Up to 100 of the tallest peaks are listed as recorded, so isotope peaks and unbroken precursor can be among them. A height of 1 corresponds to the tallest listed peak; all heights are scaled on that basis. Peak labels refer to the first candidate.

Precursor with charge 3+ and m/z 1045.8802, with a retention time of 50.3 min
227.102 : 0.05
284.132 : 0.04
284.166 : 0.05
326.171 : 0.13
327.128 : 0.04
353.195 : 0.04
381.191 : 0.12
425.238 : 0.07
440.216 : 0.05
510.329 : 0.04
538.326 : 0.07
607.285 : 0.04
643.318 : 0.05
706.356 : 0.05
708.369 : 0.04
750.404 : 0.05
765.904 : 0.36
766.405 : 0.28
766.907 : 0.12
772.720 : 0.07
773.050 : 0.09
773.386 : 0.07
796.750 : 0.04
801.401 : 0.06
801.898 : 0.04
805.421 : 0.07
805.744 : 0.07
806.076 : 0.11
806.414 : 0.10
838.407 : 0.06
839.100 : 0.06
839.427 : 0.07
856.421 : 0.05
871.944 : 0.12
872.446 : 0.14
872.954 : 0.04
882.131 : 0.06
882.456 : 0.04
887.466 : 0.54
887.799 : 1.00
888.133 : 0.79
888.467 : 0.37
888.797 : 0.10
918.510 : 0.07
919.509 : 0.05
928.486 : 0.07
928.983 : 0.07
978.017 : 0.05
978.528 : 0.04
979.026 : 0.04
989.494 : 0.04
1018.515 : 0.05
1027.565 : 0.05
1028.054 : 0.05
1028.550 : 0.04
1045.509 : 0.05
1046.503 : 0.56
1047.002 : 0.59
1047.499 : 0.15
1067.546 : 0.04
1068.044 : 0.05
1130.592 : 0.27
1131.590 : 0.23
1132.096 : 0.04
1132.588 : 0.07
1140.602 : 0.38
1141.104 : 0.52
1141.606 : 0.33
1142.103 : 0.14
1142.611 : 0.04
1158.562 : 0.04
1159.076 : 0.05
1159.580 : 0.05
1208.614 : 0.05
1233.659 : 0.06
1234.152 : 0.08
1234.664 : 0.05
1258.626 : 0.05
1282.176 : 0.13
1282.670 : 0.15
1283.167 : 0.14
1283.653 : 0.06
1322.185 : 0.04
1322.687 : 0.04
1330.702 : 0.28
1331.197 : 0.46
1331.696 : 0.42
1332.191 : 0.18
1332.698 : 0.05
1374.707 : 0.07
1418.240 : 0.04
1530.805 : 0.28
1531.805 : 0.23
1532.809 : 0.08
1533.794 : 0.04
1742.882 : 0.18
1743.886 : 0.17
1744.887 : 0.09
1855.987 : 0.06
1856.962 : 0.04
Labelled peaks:
y13	1530.805
y13++	765.904
y15	1742.882
y15++	871.944
y16	1855.987
y16++	928.486
y17++	978.017
y18++	1027.565
y20++	1140.602
y21++	1233.659
y22++	1282.176
y23++	1330.702
b8	856.421
y12-H2O++	708.369
y23-NH3++	1322.185
b8-H2O	838.407
int. PEV	326.171
int. PPW	381.191
int. PEVV	425.238
int. PEVVL	538.326
int. PPWPE	607.285
int. PPWPEV	706.356
y13++ isotope	766.405
y13++ 2nd isotope	766.907
y15++ isotope	872.446
y15++ 2nd isotope	872.954
y16++ isotope	928.983
y20++ isotope	1141.104
y20++ 2nd isotope	1141.606
y20++ 3rd isotope	1142.103
y21++ isotope	1234.152
y21++ 2nd isotope	1234.664
y22++ isotope	1282.670
y22++ 2nd isotope	1283.167
y23-NH3++ isotope	1322.687
y23++ isotope	1331.197
y23++ 2nd isotope	1331.696
y23++ 3rd isotope	1332.191
y13 isotope	1531.805
y13 2nd isotope	1532.809
y15 isotope	1743.886
y15 2nd isotope	1744.887
Possible peptides: {"TSLSSPPWPEVVLPDPVEETRHHAEVVK": "almost certain, 99%"}
Modifications: none
Formula: C141H219N37O44
Precursor error: +4.8 ppm
Share of listed intensity explained: 47%
Cleavages seen: 9 of 27
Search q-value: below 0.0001
Protein match: Large ribosomal subunit protein bL21m (MRPL21, Q7Z2W9)
Residues: 54-81
Order not shown by the fragments: T1-S5, P9-E10, P14-D15, P16-K28

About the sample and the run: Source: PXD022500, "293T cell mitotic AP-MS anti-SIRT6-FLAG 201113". Derived from Homo sapiens. The sample: strain: HEK293T; material: cells; treatment: paclitaxel (mitotic arrest); time: mitosis; medium: DMEM with 10% fetal bovine serum; extract: anti-FLAG immunoprecipitation, in-gel digest. The digestion used trypsin. Acquisition: HCD on Q Exactive HF.